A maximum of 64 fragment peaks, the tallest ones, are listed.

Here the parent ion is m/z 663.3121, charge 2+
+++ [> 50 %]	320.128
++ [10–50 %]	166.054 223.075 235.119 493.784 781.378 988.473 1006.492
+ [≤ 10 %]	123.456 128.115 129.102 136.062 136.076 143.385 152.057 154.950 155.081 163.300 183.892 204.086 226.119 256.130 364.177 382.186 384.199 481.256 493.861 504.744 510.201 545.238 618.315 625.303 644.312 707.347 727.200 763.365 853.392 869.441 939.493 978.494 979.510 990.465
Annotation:
y1 +M(+15.99): 166.054
y2 +G: 223.075
y3 +P: 320.128
y5 +PQ: 545.238
b2 +HP: 235.119
b3 +F: 382.186
b5 +HV: 618.315
b6 +Y: 781.378
b8 +PQ: 1006.492
y3-CH4SO: 256.130
b3-H2O: 364.177
b6-H2O: 763.365
b8-H2O: 988.473
a8: 978.494
internal-PG: 155.081
internal-PQ: 226.119
internal-PFHV: 481.256
imm. Y: 136.076
Suggested sequence: HPFHVYPQPGM(+15.99)
Match probability: 99%
Alternative assignments: nothing close
PTMs: oxidation on M11; Molecular formula: C62H84N16O15S; Precursor mass error: +5.6 ppm; Share of listed intensity explained: 70%; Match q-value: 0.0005; Order not fixed by the main ion series: H1-P2, H4-V5, P7-Q8

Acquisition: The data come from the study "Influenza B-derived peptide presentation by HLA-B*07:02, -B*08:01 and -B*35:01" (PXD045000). Sample origin: Homo sapiens. Sample details: strain: C1R.B*35:01; material: B-lymphoblastoid cells; genotype: transfected with HLA-B*35:01; treatment: uninfected; extract: HLA class I peptides immunopurified with W6/32 antibody; fraction: pool 7. These peptides were analyzed without prior protease digestion. MS used: Q Exactive.